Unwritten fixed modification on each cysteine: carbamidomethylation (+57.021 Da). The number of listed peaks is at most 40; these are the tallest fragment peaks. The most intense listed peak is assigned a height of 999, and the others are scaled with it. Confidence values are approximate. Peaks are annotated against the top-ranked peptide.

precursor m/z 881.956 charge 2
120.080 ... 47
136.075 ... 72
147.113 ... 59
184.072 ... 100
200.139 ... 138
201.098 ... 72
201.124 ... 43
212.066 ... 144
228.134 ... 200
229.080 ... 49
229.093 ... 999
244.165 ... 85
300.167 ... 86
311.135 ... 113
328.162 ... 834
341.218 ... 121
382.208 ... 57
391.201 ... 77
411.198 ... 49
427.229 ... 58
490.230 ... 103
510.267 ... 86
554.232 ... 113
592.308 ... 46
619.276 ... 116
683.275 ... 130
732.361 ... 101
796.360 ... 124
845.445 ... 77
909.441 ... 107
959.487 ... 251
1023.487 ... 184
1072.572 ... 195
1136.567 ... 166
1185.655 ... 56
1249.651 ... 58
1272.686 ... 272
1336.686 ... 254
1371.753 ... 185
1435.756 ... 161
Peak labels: 147.113 -> y1, 244.165 -> y2, 391.201 -> y3, 554.232 -> y4, 683.275 -> y5, 796.360 -> y6, 909.441 -> y7, 1023.487 -> y8, 1136.567 -> y9, 1249.651 -> y10, 1336.686 -> y11, 1435.756 -> y12, 229.093 -> b2, 328.162 -> b3, 427.229 -> b4, 490.230 -> y4-CH4SO, 619.276 -> y5-CH4SO, 732.361 -> y6-CH4SO, 845.445 -> y7-CH4SO, 959.487 -> y8-CH4SO, 1072.572 -> y9-CH4SO, 1185.655 -> y10-CH4SO, 1272.686 -> y11-CH4SO, 1371.753 -> y12-CH4SO, 212.066 -> b2-NH3, 311.135 -> b3-NH3, 201.098 -> a2, 300.167 -> a3, 200.139 -> internal IN-CO, 201.124 -> internal SL, 228.134 -> internal IN, 341.218 -> internal LIN
Best match: NNVVSLINLLEM(+31.99)M(+15.99)PK
Est. probability: 90%
Formula: C75H131N19O25S2
Theoretical neutral mass: 1761.9005 Da
Matched intensity: 92%
Backbone bonds with an ion: 13 of 14
Precursor neutral mass: 1761.897 Da
Residues the ladder does not order: none

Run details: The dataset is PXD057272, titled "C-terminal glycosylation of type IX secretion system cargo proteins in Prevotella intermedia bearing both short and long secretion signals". The material is from Prevotella intermedia ATCC 25611 = DSM 20706. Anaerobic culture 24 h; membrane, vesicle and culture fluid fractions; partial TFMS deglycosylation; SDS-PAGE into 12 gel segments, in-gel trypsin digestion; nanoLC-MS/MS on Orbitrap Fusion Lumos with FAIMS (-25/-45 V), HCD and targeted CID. Sample details: strain: ATCC 25611; medium: brain-heart infusion and tryptic soy broth with hemin, vitamin K and cysteine; time: 24 h growth. The protease used was trypsin. Instrument: Orbitrap Fusion Lumos.